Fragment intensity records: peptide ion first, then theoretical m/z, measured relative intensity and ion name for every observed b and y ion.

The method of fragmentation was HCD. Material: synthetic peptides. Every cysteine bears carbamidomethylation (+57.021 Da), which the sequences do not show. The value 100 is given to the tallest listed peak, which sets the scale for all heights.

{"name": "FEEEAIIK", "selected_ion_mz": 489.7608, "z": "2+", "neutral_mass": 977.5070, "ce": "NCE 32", "ions": [[147.113,42,"y1"],[260.197,34,"y2"],[277.118,49,"b2"],[373.281,7,"y3"],[444.318,16,"y4"],[573.361,19,"y5"],[702.403,100,"y6"],[831.446,54,"y7"]]}

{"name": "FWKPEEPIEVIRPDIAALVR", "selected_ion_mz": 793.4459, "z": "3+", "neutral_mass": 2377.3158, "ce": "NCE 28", "ions": [[175.119,1,"y1"],[334.155,23,"b2"],[462.250,4,"b3"],[559.303,1,"b4"],[611.885,1,"y11++"],[642.430,3,"y6"],[676.406,1,"y12++"],[688.345,1,"b5"],[762.914,1,"b12++"],[781.475,6,"y14++"],[817.388,1,"b6"],[845.996,4,"y15++"],[854.509,1,"y8"],[868.954,1,"b14++"],[910.517,2,"y16++"],[959.044,100,"y17++"],[1023.091,9,"y18++"]]}

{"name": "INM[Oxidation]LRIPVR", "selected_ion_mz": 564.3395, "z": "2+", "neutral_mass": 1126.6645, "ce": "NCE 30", "ions": [[175.119,100,"y1"],[228.134,16,"b2"],[371.240,24,"y3"],[375.170,4,"b3"],[377.258,3,"y6++"],[484.324,15,"y4"],[507.797,4,"y8++"],[644.355,8,"b5"],[757.439,7,"b6"],[953.560,33,"b8"]]}

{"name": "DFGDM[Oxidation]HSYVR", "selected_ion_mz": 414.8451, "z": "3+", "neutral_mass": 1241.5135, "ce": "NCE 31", "ions": [[175.119,28,"y1"],[263.103,7,"b2"],[274.187,12,"y2"],[320.124,2,"b3"],[331.174,44,"y5++"],[404.692,33,"y6++"],[437.251,30,"y3"],[462.206,13,"y7++"],[490.716,61,"y8++"],[524.283,100,"y4"],[564.251,2,"y9++"],[661.342,41,"y5"],[808.377,1,"y6"]]}

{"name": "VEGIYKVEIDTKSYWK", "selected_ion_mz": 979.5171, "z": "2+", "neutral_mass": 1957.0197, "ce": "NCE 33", "ions": [[147.113,23,"y1"],[229.118,39,"b2"],[286.140,100,"b3"],[333.192,46,"y2"],[399.224,32,"b4"],[496.255,18,"y3"],[562.287,15,"b5"],[583.287,23,"y4"],[690.382,23,"b6"],[698.877,9,"y11++"],[731.893,7,"b13++"],[780.409,21,"y12++"],[789.451,24,"b7"],[812.430,28,"y6"],[865.462,19,"y14++"],[906.464,7,"b15++"],[918.493,26,"b8"],[927.457,18,"y7"],[929.983,11,"y15++"],[1031.577,10,"b9"],[1040.541,22,"y8"],[1146.604,9,"b10"],[1169.584,47,"y9"],[1268.652,52,"y10"],[1396.747,21,"y11"],[1559.810,19,"y12"]]}

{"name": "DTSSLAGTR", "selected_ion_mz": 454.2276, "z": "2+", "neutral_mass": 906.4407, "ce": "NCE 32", "ions": [[175.119,13,"y1"],[217.082,23,"b2"],[276.167,3,"y2"],[333.188,28,"y3"],[391.146,1,"b4"],[404.225,69,"y4"],[517.309,37,"y5"],[604.341,49,"y6"],[691.373,100,"y7"],[792.421,1,"y8"]]}

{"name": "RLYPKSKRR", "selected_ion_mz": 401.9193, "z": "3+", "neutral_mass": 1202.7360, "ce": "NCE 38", "ions": [[175.119,100,"y1"],[270.192,9,"b2"],[273.677,3,"y4++"],[386.251,8,"y6++"],[433.256,22,"b3"],[467.783,4,"y7++"],[524.325,7,"y8++"],[546.347,3,"y4"],[658.404,2,"b5"]]}

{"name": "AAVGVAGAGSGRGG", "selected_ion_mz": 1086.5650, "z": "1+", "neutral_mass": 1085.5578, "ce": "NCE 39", "ions": [[143.081,8,"b2"],[242.150,14,"b3"],[289.162,6,"y3"],[299.171,100,"b4"],[346.183,9,"y4"],[398.240,18,"b5"],[433.215,8,"y5"],[469.277,5,"b6"],[490.237,7,"y6"],[526.298,6,"b7"],[561.274,10,"y7"],[597.336,4,"b8"],[618.295,15,"y8"],[689.333,9,"y9"],[788.401,2,"y10"],[845.422,7,"y11"],[944.491,4,"y12"],[954.512,11,"b12"]]}

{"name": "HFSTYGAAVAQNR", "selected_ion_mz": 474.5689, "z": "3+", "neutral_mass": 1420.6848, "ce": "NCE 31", "ions": [[175.119,10,"y1"],[244.632,2,"y4++"],[285.135,11,"b2"],[289.162,7,"y2"],[294.167,4,"y5++"],[318.642,1,"b5++"],[329.685,1,"y6++"],[347.153,6,"b6++"],[372.167,2,"b3"],[382.672,6,"b7++"],[417.220,25,"y3"],[418.190,2,"b8++"],[473.214,9,"b4"],[488.258,100,"y4"],[569.286,14,"y11++"],[587.326,47,"y5"],[624.294,1,"b12++"],[636.278,3,"b5"],[658.363,24,"y6"],[693.299,33,"b6"],[764.336,33,"b7"],[786.422,6,"y8"],[835.373,31,"b8"],[934.442,2,"b9"]]}

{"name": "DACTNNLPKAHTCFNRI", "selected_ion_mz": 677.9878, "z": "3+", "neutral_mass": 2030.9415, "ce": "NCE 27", "ions": [[132.102,4,"y1"],[187.071,21,"b2"],[347.102,28,"b3"],[402.246,4,"y3"],[448.150,5,"b4"],[509.748,5,"y8++"],[549.314,4,"y4"],[622.322,98,"y10++"],[678.864,28,"y11++"],[709.345,7,"y5"],[735.885,31,"y12++"],[789.320,7,"b7"],[792.907,49,"y13++"],[810.393,17,"y6"],[843.431,100,"y14++"],[923.446,49,"y15++"],[1243.636,9,"y10"]]}

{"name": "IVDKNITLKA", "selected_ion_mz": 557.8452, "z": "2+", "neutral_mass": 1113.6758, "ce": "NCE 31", "ions": [[213.160,23,"b2"],[218.150,61,"y2"],[331.234,14,"y3"],[432.282,11,"y4"],[451.769,15,"y8++"],[501.303,47,"y9++"],[659.409,15,"y6"],[683.409,16,"b6"],[784.456,50,"b7"],[787.504,15,"y7"],[897.540,23,"b8"],[902.531,100,"y8"],[1001.599,29,"y9"]]}